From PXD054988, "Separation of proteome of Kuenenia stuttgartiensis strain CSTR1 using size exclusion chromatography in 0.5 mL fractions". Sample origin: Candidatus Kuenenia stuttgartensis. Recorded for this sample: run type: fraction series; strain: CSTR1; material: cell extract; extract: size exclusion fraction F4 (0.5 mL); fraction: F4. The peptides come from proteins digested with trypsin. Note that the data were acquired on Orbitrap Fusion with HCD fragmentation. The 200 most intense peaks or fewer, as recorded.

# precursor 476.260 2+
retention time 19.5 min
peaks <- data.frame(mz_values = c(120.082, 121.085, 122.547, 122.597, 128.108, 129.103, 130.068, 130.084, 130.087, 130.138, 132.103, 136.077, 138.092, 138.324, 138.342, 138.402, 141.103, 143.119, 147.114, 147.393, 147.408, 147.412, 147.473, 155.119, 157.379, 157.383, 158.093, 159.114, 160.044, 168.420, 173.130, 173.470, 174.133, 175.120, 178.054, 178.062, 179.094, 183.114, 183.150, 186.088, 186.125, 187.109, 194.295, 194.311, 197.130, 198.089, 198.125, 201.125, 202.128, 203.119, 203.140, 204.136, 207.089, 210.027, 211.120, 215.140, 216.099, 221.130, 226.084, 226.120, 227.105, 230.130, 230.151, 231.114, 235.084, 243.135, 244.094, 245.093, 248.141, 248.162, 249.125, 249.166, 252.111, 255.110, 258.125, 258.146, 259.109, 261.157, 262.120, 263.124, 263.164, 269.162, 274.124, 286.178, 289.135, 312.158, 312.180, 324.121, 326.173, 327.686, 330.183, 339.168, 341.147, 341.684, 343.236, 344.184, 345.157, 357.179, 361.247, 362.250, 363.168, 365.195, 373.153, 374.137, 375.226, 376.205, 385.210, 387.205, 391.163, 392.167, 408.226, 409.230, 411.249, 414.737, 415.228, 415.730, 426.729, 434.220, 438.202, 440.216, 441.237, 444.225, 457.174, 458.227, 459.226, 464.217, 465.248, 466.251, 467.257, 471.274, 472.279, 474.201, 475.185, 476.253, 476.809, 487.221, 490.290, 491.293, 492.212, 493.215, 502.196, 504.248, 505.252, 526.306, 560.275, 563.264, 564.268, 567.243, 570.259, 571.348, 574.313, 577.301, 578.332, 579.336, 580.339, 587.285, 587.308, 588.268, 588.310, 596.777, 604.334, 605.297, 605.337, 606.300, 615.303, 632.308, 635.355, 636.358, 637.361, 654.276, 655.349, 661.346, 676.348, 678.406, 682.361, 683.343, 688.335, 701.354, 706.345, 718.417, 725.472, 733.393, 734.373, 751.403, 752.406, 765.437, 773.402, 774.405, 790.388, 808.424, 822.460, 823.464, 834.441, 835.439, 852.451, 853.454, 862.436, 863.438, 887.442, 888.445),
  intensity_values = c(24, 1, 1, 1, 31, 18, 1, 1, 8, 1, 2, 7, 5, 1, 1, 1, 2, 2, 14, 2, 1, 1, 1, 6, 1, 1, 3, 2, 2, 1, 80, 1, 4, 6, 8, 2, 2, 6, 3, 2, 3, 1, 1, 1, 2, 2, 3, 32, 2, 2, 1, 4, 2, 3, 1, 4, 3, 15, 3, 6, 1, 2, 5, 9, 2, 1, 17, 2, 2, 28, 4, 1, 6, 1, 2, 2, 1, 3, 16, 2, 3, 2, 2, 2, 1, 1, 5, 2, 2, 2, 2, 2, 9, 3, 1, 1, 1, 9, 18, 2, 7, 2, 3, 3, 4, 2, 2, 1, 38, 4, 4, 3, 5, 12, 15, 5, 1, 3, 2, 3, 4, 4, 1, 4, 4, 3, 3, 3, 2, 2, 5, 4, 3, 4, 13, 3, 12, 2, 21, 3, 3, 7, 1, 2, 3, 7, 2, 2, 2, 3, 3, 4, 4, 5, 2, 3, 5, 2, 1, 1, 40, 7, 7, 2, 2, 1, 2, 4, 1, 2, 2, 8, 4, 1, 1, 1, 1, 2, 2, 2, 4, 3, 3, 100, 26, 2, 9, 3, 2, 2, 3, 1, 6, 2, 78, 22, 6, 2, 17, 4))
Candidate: VTFNEITK
Reliability: 99%
Molecular formula: C43H70N10O14 | Share of listed intensity explained: 62% | Backbone bonds with an ion: 7 of 7 | Source protein: DNA topoisomerase 1 (topA, Q1PYZ6) | Position in protein: 111-118 | Taxon: Kuenenia stuttgartiensis | Observed mass: 950.505 Da | Stretches of unproven order: none
Assigned peaks:
751.40  y6
173.13  a2
852.45  y7
604.33  y5
391.16  internal FNE
201.13  b2
248.16  y2
752.41  y6 iso1
120.08  immonium F
853.45  y7 iso1
492.21  internal TFNE
361.25  y3
129.10  y1-H2O
244.09  internal NE
262.12  internal FN
221.13  internal TF-CO
147.11  y1
490.29  y4
231.11  internal TF-H2O
357.18  internal NEI
130.09  y1-NH3
504.25  internal FNEI
605.34  y5 iso1
363.17  internal TFN
834.44  y7-H2O
183.11  b2-H2O
230.15  y2-H2O
587.31  y5-NH3
472.28  y4-H2O
249.13  internal TF
392.17  internal FNE iso1
444.23  b4-H2O
458.23  internal NEIT
215.14  internal IT
174.13  a2 iso1
216.10  internal NE-CO
733.39  y6-H2O
493.22  internal TFNE iso1
734.37  y6-NH3
226.08  internal NE-H2O
373.15  internal FNE-H2O
376.21  y6++
491.29  y4 iso1
326.17  internal EIT-H2O
339.17  internal NEI-H2O
330.18  b3-H2O
197.13  internal IT-H2O
362.25  y3 iso1
835.44  y7-H2O iso1
202.13  b2 iso1
263.12  internal FN iso1
344.18  internal EIT
345.16  internal TFN-H2O
588.31  y5-NH3 iso1
505.25  internal FNEI iso1
426.73  y7++
249.17  y2 iso1
121.09  immonium F iso1
343.24  y3-H2O
243.14  internal EI